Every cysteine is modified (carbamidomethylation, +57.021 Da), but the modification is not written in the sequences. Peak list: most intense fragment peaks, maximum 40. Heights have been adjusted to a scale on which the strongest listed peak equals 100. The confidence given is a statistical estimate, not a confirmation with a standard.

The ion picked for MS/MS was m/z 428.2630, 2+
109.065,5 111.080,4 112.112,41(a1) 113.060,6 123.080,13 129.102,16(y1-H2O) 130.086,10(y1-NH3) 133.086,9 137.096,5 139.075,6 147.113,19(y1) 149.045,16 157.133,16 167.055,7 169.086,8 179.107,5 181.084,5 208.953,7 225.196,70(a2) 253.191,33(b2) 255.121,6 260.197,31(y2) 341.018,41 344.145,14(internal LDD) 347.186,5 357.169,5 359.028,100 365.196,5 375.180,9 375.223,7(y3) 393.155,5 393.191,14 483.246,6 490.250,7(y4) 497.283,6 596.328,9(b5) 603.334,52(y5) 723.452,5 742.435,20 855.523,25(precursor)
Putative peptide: [Delta:H(2)C(2)]-LLLDDLK, 15% / [Delta:H(2)C(2)]-LILDDLK, 15% / [Delta:H(2)C(2)]-LLLDDIK, 15% / [Delta:H(2)C(2)]-LLIDDLK, 15% / something unlisted, 40%
Measured neutral mass: 854.511 Da

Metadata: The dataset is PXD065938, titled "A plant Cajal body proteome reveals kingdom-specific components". This one is from Nicotiana benthamiana. Recorded for this sample: material: leaf nuclear fractions and isolated Cajal bodies; extract: fluorescence-activated sorted nuclei and particles, crosslink reversed; method: label-free, Orbitrap Exploris 480, top20 HCD; pooled peak list. For digestion, trypsin was used. Charge deconvolution was applied to those fragments whose charge was readable.